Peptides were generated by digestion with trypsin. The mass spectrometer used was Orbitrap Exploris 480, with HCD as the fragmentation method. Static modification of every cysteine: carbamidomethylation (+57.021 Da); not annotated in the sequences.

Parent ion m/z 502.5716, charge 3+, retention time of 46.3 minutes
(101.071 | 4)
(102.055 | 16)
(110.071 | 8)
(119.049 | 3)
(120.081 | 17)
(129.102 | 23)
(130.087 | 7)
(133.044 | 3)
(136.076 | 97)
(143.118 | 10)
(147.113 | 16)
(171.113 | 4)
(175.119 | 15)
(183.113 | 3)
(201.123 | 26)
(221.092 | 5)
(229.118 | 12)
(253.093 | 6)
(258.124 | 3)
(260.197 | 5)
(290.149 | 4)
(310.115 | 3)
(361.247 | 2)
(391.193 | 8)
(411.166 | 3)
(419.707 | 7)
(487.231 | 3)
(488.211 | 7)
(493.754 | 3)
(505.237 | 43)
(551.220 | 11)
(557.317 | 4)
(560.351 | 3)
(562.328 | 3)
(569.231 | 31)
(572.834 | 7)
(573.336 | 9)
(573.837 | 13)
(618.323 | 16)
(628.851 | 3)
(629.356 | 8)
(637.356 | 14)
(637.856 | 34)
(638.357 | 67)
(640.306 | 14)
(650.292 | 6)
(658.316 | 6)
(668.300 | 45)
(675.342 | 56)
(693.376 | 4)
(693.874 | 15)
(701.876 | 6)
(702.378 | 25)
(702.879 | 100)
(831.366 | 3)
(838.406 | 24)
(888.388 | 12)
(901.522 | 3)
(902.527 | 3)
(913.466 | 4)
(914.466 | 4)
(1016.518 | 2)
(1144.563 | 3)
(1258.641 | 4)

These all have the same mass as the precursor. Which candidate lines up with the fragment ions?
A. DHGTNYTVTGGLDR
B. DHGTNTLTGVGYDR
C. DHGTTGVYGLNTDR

Best fit: C

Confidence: near certain
Assignments: 136.076 immonium Y | 675.342 y6 | 668.300 b7 | 505.237 y4 | 569.231 b6 | 838.406 y7 | 618.323 y5 | 175.119 y1 | 640.306 a7 | 888.388 b9 | 551.220 b6-H2O | 143.118 internal GL-CO | 391.193 y3 | 110.071 immonium H | 488.211 y4-NH3 | 419.707 y7++ | 253.093 b2 | 658.316 y6-NH3 | 650.292 b7-H2O | 221.092 internal YG | 290.149 y2 | 171.113 internal GL | 411.166 b4 | 831.366 b8 | 487.231 y4-H2O | 310.115 b3